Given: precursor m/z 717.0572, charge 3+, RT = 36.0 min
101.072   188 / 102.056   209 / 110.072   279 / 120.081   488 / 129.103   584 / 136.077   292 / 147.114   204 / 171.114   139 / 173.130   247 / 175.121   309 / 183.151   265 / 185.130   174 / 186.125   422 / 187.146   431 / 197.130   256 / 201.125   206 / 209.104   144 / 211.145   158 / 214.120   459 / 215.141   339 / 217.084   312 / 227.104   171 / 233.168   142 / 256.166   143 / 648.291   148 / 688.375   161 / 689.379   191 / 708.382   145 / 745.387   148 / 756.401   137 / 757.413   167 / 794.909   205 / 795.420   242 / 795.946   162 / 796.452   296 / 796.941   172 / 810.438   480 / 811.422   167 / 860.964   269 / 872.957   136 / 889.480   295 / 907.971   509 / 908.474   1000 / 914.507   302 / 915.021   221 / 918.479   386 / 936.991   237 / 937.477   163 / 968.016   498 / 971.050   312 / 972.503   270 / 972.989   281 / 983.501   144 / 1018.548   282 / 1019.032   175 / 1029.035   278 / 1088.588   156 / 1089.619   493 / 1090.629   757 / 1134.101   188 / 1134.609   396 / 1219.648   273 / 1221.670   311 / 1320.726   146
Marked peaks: 147.114 -> y1 +K, 1221.670 -> y10, 1320.726 -> y11 +V, 810.438 -> y14 2+ +PAM, 860.964 -> y15 2+ +T, 918.479 -> y16 2+ +D, 968.016 -> y17 2+ +V, 1018.548 -> y18 2+ +T, 215.141 -> b2 +IT, 129.103 -> y1-H2O, 197.130 -> b2-H2O, 187.146 -> a2, 110.072 -> imm(H), 120.081 -> imm(F), 136.077 -> imm(Y)
Ranked matches:
  ITVDTPAMVSAFKYLHDLK (prob. 99%)
Mods: none
Theoretical neutral mass: 2148.1289 Da
Bond coverage: 8 of 18
Taxon: Acididesulfobacillus acetoxydans
Residues the ladder does not order: P6-M8, S10-L18

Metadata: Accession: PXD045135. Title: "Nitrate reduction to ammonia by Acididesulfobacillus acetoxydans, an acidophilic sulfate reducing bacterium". The sample analysed here came from Acididesulfobacillus acetoxydans. Sample details: strain: DSM 29876; material: cells; medium: anoxic basal medium with glycerol and yeast extract; time: mid-exponential phase; treatment: nitrate as electron acceptor (20 mM nitrate). Proteolysis: trypsin. Peptides were fragmented with HCD and the spectra were recorded on Orbitrap Exploris 480.